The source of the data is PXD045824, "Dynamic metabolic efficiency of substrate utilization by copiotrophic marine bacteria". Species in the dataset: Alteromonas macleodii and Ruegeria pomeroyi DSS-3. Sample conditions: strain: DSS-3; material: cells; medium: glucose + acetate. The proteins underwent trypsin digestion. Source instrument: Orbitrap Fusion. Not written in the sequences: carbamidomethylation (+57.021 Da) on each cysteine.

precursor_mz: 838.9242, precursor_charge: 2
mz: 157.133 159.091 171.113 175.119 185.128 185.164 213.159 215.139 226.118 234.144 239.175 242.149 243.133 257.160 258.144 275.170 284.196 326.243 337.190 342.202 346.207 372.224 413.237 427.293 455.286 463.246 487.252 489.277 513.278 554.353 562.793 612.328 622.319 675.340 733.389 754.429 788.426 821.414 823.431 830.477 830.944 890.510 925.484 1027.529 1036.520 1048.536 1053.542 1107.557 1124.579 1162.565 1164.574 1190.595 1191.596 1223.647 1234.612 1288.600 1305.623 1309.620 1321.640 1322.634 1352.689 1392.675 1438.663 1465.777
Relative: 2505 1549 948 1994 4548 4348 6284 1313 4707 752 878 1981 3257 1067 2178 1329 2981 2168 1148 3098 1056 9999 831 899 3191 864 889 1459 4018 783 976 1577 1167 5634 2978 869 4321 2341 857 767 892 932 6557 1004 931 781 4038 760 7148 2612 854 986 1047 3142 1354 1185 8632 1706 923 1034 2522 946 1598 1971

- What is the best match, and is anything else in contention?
  * RLQDGLASWYDPQK | 99%

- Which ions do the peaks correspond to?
  159.091 -> W immonium | 242.149 -> int. GLA | 257.160 -> y2-H2O | 258.144 -> y2-NH3 | 275.170 -> y2 | 372.224 -> y3 | 487.252 -> y4 | 513.278 -> b4 | 754.429 -> b7 | 823.431 -> b8-H2O | 1027.529 -> b9 | 1107.557 -> y9 | 1164.574 -> y10 | 1190.595 -> b10 | 1191.596 -> b10 isotope | 1288.600 -> b11-NH3 | 1305.623 -> b11
Another precursor seems to contribute: ALVASDANIAQFEAQK (2+), giving 185.128 -> b2 | 284.196 -> b3 | 346.207 -> y3 | 622.319 -> y5 | 821.414 -> y7 | 1048.536 -> y9 | 1234.612 -> y11 | 1321.640 -> y12 | 1392.675 -> y13